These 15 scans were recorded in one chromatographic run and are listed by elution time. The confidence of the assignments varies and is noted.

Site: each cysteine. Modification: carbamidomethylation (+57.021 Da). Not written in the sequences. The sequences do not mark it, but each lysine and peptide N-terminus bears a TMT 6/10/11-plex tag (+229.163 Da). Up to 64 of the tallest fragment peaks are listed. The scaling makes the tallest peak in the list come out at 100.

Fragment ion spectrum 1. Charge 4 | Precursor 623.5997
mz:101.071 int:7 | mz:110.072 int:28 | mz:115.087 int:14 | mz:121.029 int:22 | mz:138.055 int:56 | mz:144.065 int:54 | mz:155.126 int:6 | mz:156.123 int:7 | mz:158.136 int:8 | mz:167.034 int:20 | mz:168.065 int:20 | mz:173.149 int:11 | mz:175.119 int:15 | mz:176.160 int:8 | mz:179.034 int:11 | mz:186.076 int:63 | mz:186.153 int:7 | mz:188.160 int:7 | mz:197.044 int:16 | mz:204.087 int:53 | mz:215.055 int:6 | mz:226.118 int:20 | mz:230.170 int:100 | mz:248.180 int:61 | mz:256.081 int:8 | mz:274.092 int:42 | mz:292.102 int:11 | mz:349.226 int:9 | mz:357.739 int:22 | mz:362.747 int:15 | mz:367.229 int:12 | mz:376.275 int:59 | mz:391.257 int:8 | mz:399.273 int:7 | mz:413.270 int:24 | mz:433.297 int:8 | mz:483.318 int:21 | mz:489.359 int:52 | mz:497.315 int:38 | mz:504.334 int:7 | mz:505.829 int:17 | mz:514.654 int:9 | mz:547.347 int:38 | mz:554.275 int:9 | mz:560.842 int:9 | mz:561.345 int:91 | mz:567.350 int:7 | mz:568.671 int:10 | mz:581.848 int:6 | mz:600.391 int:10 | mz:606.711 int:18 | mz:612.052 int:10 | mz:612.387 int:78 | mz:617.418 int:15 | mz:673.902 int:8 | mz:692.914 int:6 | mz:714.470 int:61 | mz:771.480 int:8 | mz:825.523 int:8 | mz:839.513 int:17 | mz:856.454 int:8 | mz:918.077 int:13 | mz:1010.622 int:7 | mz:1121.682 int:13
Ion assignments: y1 at 376.28; y2 at 489.36; y3 at 617.42; y4 at 714.47; y4(2+) at 357.74; y7 at 1010.62; b1 at 367.23; b2(2+) at 362.75; b3(2+) at 413.27; b5(2+) at 497.32; b6 at 1121.68; b6(2+) at 561.35; b8(2+) at 673.90; y3-NH3 at 600.39; y4-NH3(2+) at 349.23; HexNAc fragment oxonium at 138.06; HexNAc fragment oxonium at 144.07; HexNAc-2H2O oxonium at 168.07; HexNAc-H2O oxonium at 186.08; HexNAc oxonium at 204.09; NeuAc-H2O oxonium at 274.09; NeuAc oxonium at 292.10; Y0(3+) at 612.39; Y0(2+) at 918.08; QP internal at 226.12; Q immonium at 101.07; H immonium at 110.07; cleaved tag at 230.17
Leading candidate: HKT(+656.23)PAQPQLK
Certainty: 0.90

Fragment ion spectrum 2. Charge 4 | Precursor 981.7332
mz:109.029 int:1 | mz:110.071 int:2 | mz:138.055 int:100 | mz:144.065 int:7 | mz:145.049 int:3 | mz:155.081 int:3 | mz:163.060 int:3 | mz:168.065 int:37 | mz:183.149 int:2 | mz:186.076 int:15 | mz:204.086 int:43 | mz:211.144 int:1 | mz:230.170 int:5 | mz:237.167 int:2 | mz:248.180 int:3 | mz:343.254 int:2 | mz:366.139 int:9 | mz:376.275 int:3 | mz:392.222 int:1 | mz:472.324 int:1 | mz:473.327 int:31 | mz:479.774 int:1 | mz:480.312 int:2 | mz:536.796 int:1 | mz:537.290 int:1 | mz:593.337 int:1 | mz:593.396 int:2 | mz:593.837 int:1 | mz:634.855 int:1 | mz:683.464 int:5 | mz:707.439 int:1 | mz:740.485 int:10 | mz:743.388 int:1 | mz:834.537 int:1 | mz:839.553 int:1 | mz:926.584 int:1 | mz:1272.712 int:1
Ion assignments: none made
Leading candidate: no reliable match

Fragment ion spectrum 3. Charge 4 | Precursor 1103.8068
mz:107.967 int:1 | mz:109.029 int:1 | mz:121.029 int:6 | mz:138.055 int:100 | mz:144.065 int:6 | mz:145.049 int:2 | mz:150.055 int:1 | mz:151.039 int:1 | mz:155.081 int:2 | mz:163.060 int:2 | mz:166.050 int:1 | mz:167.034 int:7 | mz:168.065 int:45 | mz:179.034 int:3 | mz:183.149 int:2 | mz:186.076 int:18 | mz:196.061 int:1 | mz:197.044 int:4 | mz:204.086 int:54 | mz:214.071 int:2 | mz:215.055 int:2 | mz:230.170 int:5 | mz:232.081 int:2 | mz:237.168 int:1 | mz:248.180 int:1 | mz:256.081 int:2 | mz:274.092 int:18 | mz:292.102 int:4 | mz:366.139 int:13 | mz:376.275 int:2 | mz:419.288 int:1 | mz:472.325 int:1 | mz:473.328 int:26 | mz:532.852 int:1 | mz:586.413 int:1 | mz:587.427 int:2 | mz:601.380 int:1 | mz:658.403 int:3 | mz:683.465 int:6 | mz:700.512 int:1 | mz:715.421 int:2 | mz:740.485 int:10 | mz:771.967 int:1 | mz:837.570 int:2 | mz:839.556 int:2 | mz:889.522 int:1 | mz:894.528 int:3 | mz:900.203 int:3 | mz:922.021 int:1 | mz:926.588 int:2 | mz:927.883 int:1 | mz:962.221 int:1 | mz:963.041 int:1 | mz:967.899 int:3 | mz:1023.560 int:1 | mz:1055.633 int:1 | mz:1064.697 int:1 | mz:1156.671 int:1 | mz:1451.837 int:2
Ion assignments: y1 at 376.28; y2 at 473.33; y2(2+) at 237.17; y3 at 586.41; y4 at 683.47; y5 at 740.49; y6 at 839.56; y7 at 926.59; y8 at 1055.63; y9 at 1156.67; b1 at 587.43; b2 at 700.51; b3 at 837.57; b3(2+) at 419.29; b5 at 1064.70; b5(2+) at 532.85; b6(2+) at 601.38; b7(2+) at 658.40; b8(2+) at 715.42; b9(2+) at 771.97; b12-NH3(2+) at 922.02; HexNAc fragment oxonium at 138.06; HexNAc fragment oxonium at 144.07; HexNAc-2H2O oxonium at 168.07; HexNAc-H2O oxonium at 186.08; HexNAc oxonium at 204.09; HexHexNAc oxonium at 366.14; Y0(3+) at 900.20; Y1(3+) at 967.90; GP internal at 155.08; cleaved tag at 230.17
Leading candidate: KLHINHNNLTESVGPLPK carrying about 1712 Da of N-glycan of unsettled composition, taking the precursor as the M+2 isotope peak
Certainty: 0.90

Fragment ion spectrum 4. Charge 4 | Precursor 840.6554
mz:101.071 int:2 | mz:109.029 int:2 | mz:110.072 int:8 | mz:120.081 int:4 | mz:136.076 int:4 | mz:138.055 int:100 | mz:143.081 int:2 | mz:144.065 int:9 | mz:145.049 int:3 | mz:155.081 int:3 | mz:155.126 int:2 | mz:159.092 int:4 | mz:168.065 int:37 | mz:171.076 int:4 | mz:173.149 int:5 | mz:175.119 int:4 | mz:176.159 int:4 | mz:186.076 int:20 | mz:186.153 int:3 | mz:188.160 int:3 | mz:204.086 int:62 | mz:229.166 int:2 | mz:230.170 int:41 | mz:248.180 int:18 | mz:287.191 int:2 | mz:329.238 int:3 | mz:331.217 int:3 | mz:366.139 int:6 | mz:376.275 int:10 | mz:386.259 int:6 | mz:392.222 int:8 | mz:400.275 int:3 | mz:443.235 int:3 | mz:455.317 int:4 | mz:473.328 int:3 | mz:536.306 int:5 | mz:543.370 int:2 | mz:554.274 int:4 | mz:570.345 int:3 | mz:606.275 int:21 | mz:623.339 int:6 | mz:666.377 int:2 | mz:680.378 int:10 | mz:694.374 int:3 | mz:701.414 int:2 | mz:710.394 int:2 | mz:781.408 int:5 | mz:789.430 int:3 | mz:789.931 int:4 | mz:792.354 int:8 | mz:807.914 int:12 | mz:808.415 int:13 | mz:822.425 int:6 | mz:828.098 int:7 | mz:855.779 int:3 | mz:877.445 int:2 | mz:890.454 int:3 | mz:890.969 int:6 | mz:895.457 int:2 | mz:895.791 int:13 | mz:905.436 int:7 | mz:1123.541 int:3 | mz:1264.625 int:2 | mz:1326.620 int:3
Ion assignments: y1 at 376.28; y2 at 536.31; y3 at 623.34; y4 at 694.37; y5 at 781.41; y8 at 1123.54; y10(2+) at 789.43; b1 at 331.22; b3 at 606.28; b4 at 792.35; b5 at 905.44; b7(2+) at 680.38; a5 at 877.45; HexNAc fragment oxonium at 138.06; HexNAc fragment oxonium at 144.07; HexNAc-2H2O oxonium at 168.07; HexNAc-H2O oxonium at 186.08; HexNAc oxonium at 204.09; HexHexNAc oxonium at 366.14; Y0(3+) at 828.10; Y1(3+) at 895.79; PK internal at 455.32; W immonium at 159.09; cleaved tag at 230.17; y10(2+)+i at 789.93
Leading candidate: TCDWLPKPNMSASCK carrying about 876 Da of N-glycan of unsettled composition, taking the precursor as the M+1 isotope peak
Certainty: 0.90

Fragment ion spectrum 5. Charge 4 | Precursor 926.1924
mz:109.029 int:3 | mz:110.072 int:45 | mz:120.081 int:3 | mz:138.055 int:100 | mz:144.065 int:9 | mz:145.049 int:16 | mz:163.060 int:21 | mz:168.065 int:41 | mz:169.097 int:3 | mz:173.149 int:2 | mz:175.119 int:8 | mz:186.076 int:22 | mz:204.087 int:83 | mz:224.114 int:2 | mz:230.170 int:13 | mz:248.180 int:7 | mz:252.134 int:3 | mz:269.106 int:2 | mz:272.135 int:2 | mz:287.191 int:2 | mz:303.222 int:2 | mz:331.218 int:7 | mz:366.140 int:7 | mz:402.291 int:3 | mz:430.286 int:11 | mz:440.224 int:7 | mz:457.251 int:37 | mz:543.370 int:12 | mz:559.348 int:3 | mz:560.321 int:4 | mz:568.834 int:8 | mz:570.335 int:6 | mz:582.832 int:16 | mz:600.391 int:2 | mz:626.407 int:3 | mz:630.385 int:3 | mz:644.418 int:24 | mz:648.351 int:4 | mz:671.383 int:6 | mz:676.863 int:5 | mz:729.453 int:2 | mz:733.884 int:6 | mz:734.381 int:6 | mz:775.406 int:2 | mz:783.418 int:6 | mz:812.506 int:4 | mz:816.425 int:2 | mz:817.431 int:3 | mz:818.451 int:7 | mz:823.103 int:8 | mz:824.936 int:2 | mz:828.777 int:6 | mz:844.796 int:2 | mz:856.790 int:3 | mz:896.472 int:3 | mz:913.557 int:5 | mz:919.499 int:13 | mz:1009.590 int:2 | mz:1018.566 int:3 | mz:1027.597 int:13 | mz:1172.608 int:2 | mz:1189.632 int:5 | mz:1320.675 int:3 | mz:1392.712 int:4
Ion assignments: y1 at 175.12; y4 at 457.25; y5 at 570.34; y6 at 671.38; y7 at 818.45; y8 at 919.50; y9 at 1018.57; y11 at 1189.63; y12 at 1320.68; b1 at 331.22; b2 at 430.29; b3 at 543.37; b4 at 644.42; b6 at 812.51; b7 at 913.56; b8 at 1027.60; b9(2+) at 582.83; b10(2+) at 648.35; b11(2+) at 676.86; b12(2+) at 733.88; b13(2+) at 783.42; y2-NH3 at 272.14; y4-NH3 at 440.22; y11-NH3 at 1172.61; b4-H2O at 626.41; b8-H2O at 1009.59; b14-H2O(2+) at 824.94; a1 at 303.22; a2 at 402.29; HexNAc fragment oxonium at 138.06; HexNAc fragment oxonium at 144.07; HexNAc-2H2O oxonium at 168.07; HexNAc-H2O oxonium at 186.08; HexNAc oxonium at 204.09; HexHexNAc oxonium at 366.14; Y0(3+) at 828.78; Y1(3+) at 896.47; PA internal at 169.10; HM internal at 269.11; H immonium at 110.07; F immonium at 120.08; cleaved tag at 230.17; b12(2+)+i at 734.38
Leading candidate: TVLTPATNHMGN(+1216.42)VTFTIPANR isolated at M+1
Certainty: 0.90

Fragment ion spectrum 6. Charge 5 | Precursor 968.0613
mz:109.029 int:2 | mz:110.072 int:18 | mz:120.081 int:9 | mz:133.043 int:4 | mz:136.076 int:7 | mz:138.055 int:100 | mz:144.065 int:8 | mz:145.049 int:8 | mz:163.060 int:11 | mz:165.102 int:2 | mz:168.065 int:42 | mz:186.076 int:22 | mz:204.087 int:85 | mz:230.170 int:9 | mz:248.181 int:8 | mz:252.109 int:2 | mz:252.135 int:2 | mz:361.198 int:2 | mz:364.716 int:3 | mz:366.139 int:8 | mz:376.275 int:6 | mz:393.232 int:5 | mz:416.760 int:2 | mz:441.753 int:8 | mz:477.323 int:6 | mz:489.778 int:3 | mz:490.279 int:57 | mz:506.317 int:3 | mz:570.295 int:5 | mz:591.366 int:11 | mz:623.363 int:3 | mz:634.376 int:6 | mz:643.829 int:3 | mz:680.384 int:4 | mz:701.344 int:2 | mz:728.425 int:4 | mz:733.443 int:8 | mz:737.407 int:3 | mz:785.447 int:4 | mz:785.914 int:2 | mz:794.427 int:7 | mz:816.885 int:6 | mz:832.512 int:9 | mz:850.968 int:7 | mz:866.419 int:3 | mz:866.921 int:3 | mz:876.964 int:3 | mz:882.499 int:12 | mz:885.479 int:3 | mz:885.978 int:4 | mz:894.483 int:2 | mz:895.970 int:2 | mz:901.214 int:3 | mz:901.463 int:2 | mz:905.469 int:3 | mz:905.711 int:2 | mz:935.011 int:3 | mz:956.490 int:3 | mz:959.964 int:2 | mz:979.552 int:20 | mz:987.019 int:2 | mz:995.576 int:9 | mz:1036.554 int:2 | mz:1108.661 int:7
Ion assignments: none made
Leading candidate: unknown

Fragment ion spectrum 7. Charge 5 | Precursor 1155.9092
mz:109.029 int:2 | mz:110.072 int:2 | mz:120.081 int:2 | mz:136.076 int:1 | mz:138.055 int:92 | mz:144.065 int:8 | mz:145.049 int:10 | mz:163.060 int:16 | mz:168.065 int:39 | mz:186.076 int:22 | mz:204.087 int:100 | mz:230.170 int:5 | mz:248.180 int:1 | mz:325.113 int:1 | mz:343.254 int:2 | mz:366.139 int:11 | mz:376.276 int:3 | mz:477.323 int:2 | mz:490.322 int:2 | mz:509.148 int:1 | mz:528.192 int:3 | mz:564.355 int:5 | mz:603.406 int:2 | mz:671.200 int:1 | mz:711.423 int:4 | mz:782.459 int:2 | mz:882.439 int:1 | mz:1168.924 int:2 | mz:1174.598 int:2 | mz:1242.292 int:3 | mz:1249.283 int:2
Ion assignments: none made
Leading candidate: no reliable match

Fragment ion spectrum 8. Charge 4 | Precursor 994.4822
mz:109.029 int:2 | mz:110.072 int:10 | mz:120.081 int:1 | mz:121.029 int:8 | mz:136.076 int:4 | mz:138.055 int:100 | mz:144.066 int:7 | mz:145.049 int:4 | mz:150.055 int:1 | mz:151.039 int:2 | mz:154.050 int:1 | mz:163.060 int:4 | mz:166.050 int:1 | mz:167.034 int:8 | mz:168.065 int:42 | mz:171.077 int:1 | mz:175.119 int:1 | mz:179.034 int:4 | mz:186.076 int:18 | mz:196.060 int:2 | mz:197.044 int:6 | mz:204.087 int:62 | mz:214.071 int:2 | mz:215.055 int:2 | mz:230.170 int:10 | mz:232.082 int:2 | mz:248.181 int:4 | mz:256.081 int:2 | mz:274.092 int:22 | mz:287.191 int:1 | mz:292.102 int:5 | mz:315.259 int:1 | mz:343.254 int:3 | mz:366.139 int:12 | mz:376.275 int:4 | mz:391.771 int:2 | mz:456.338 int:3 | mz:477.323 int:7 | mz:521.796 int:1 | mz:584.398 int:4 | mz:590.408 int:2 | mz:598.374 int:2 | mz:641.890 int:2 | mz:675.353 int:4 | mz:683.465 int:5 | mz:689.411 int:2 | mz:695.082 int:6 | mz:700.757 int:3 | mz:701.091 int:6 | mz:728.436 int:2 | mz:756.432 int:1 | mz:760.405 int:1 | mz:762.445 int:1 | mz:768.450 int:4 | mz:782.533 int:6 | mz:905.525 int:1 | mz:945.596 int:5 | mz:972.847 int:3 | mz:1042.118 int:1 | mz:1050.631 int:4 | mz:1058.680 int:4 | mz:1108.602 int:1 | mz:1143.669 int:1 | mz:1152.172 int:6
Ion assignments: y1 at 376.28; y2 at 477.32; y3 at 590.41; y6 at 905.53; y7(2+) at 521.80; b1 at 343.25; b2 at 456.34; b3 at 584.40; b4 at 683.47; b5 at 782.53; b6 at 945.60; b7 at 1058.68; b8(2+) at 598.37; b9(2+) at 641.89; y3-NH3(2+) at 287.19; a1 at 315.26; HexNAc fragment oxonium at 138.06; HexNAc fragment oxonium at 144.07; HexNAc-2H2O oxonium at 168.07; HexNAc-H2O oxonium at 186.08; HexNAc oxonium at 204.09; NeuAc-H2O oxonium at 274.09; NeuAc oxonium at 292.10; HexHexNAc oxonium at 366.14; Y0(3+) at 700.76; Y1(3+) at 768.45; Y0(2+) at 1050.63; Y1(2+) at 1152.17; H immonium at 110.07; Y immonium at 136.08; cleaved tag at 230.17; Y0(3+)+i at 701.09
Leading candidate: LLQVVYLHSNN(+1872.65)ITK isolated at M+2
Certainty: 0.90

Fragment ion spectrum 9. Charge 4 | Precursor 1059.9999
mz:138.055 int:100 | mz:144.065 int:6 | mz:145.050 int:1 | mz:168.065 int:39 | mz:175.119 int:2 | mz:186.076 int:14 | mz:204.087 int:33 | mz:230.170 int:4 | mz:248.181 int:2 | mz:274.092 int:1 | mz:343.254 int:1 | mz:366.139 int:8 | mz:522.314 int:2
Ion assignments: none made
Leading candidate: no confident match

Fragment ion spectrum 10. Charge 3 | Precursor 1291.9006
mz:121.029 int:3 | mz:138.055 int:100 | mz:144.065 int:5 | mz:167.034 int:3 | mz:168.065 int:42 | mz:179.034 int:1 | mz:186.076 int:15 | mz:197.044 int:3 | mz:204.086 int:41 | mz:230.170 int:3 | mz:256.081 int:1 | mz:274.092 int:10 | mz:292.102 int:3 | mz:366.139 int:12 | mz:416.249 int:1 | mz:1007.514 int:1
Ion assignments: none made
Leading candidate: no peptide assigned

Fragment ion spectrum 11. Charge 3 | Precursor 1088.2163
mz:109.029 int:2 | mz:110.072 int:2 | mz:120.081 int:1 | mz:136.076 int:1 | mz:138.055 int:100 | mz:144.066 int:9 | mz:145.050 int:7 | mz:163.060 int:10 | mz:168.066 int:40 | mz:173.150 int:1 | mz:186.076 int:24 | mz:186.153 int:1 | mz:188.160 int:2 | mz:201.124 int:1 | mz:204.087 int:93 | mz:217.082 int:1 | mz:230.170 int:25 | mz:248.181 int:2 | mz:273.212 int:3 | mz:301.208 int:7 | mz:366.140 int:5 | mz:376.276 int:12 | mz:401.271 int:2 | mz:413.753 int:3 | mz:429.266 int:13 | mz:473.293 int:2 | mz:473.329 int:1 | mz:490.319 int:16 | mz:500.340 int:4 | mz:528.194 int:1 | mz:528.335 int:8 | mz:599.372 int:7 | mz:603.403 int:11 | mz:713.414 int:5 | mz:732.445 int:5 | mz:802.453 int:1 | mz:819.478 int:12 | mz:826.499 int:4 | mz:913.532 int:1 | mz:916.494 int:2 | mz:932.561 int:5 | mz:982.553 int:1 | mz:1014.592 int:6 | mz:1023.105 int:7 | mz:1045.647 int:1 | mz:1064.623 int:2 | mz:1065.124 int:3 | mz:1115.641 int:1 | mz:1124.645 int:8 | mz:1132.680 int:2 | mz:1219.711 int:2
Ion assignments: y1 at 376.28; y2 at 490.32; y3 at 603.40; y4 at 732.45; y5 at 819.48; y6 at 932.56; y7 at 1045.65; y8 at 1132.68; y9 at 1219.71; b1 at 301.21; b2 at 429.27; b3 at 528.34; b4 at 599.37; b5 at 713.41; b6 at 826.50; b7 at 913.53; y2-NH3 at 473.29; y5-NH3 at 802.45; b8-H2O at 982.55; a1 at 273.21; a2 at 401.27; a3 at 500.34; HexNAc fragment oxonium at 138.06; HexNAc fragment oxonium at 144.07; HexNAc-2H2O oxonium at 168.07; HexNAc-H2O oxonium at 186.08; HexNAc oxonium at 204.09; HexHexNAc oxonium at 366.14; Hex2HexNAc oxonium at 528.19; Y0(2+) at 1023.11; Y1(2+) at 1124.65; LS internal at 201.12; SE internal at 217.08; cleaved tag at 230.17
Leading candidate: AQVAN(+1216.42)LSSLLSELNK isolated at M+1
Certainty: 0.90

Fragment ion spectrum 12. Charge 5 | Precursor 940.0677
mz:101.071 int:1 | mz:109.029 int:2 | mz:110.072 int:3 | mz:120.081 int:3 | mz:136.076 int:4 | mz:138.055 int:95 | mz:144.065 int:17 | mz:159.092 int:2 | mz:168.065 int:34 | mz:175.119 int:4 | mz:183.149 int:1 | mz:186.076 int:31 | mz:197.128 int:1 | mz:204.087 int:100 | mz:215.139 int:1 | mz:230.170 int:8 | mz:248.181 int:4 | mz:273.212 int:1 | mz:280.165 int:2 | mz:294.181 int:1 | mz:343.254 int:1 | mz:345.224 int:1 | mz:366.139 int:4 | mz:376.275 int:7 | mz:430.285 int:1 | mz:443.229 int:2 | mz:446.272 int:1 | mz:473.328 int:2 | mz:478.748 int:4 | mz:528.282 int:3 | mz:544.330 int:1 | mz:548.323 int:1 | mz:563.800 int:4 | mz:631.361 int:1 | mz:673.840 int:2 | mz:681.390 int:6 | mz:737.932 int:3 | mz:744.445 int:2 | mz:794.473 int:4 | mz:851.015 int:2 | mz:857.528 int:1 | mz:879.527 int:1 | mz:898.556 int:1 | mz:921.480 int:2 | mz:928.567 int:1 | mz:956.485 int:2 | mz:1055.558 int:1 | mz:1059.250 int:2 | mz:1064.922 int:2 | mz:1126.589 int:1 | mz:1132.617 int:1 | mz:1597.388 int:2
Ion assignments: y1 at 175.12; y3 at 345.22; y4 at 446.27; y8 at 921.48; b1 at 343.25; b2 at 430.29; b10(2+) at 681.39; b11(2+) at 737.93; b12(2+) at 794.47; b13(2+) at 851.02; b14(2+) at 879.53; HexNAc fragment oxonium at 138.06; HexNAc fragment oxonium at 144.07; HexNAc-2H2O oxonium at 168.07; HexNAc-H2O oxonium at 186.08; HexNAc oxonium at 204.09; HexHexNAc oxonium at 366.14; Y0(3+) at 1064.92; Y1(3+) at 1132.62; LT-H2O internal at 197.13; LT internal at 215.14; H immonium at 110.07; cleaved tag at 230.17
Leading candidate: LSLHRPALEDLLLGSEAN(+1501.56)LTCTLTGLR isolated at M+2
Certainty: 0.90

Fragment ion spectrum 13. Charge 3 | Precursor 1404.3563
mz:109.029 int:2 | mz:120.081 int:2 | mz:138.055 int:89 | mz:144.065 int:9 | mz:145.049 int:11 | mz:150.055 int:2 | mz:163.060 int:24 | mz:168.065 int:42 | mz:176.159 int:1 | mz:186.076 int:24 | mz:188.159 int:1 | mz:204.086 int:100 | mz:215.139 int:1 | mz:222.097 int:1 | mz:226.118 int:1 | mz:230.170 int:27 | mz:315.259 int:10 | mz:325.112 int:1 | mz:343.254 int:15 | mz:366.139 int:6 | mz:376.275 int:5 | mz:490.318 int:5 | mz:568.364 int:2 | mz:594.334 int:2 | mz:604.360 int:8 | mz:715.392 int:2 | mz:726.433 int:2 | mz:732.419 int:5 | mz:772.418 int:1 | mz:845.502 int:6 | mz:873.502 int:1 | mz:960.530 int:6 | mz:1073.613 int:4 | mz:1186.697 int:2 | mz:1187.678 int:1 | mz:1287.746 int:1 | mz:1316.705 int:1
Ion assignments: none made
Leading candidate: no reliable match

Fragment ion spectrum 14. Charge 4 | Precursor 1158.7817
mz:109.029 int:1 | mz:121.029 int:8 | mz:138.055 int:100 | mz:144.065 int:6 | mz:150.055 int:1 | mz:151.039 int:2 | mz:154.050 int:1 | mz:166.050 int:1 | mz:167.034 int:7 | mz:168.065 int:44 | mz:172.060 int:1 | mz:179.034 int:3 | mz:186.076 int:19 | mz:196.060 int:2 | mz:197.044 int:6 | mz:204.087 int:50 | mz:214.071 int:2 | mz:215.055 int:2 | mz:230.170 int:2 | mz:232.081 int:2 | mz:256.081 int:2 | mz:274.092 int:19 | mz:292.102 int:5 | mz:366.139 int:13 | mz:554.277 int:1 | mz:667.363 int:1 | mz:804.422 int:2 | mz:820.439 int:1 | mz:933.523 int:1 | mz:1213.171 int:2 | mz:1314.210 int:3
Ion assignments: none made
Leading candidate: unidentified

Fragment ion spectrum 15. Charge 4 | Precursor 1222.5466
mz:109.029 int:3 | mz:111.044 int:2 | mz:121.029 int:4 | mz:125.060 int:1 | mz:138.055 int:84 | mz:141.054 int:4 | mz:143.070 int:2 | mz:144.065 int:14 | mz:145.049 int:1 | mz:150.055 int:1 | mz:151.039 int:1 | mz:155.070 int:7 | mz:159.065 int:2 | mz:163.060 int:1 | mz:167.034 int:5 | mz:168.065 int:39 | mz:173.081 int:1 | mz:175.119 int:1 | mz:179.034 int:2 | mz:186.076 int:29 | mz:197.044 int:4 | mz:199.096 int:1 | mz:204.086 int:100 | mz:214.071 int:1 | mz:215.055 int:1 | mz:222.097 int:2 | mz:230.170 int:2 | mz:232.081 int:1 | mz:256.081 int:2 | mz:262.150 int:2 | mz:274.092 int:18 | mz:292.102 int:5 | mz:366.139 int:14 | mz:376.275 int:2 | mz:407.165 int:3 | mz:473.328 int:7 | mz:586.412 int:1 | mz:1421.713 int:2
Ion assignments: none made
Leading candidate: unidentified

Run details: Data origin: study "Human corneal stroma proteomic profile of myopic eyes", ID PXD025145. Derived from Homo sapiens. Experimental condition: run type: fraction series; material: corneal stroma tissue (surgical lenticule); clinical group: myopia; tmt channels: low myopia (3 pools) and high myopia (3 pools); fraction: fraction 14. enzyme=trypsin. Acquisition details: instrument Q Exactive, fragmentation HCD.